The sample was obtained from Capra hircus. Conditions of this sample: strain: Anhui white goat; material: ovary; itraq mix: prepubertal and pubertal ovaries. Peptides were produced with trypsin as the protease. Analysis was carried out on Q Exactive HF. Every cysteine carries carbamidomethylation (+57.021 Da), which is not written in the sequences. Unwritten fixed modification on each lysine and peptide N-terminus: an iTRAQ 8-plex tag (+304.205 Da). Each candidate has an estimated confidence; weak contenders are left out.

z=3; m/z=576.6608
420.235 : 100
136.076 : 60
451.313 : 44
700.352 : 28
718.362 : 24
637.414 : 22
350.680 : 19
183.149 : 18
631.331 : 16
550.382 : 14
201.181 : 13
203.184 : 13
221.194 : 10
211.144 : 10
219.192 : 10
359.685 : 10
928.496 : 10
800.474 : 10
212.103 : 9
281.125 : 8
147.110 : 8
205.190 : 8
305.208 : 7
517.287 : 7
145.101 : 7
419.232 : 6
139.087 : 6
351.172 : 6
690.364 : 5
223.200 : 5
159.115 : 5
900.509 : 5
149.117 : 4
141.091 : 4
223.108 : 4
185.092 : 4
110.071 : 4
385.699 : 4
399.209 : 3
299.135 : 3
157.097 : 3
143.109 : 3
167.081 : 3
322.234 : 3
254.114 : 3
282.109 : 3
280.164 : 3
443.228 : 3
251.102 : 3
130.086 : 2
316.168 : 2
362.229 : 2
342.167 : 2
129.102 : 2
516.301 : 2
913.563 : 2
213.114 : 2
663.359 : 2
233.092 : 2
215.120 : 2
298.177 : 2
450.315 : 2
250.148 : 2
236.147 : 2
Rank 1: DPNSPLYSVK
P(correct): 0.99
Modifications: only the fixed ones | Chemical formula: C64[13C]14H126N18[15N]2O23 | Theoretical neutral mass: 1726.9715 Da | Share of listed intensity explained: 67% | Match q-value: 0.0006 | Residues the ladder does not order: none
What each peak is: 136.076 -> Y immonium, 157.097 -> SP-CO internal, 167.081 -> SP-H2O internal, 183.149 -> PL-CO internal, 185.092 -> SP internal, 211.144 -> PL internal, 212.103 -> PN internal, 223.108 -> YS-CO internal, 233.092 -> YS-H2O internal, 251.102 -> YS internal, 299.135 -> PNS internal, 305.208 -> tag ion, 420.235 -> b1, 451.313 -> y1, 517.287 -> b2, 550.382 -> y2, 631.331 -> b3, 637.414 -> y3, 690.364 -> a4, 700.352 -> b4-H2O, 718.362 -> b4, 800.474 -> y4, 913.563 -> y5, 928.496 -> b6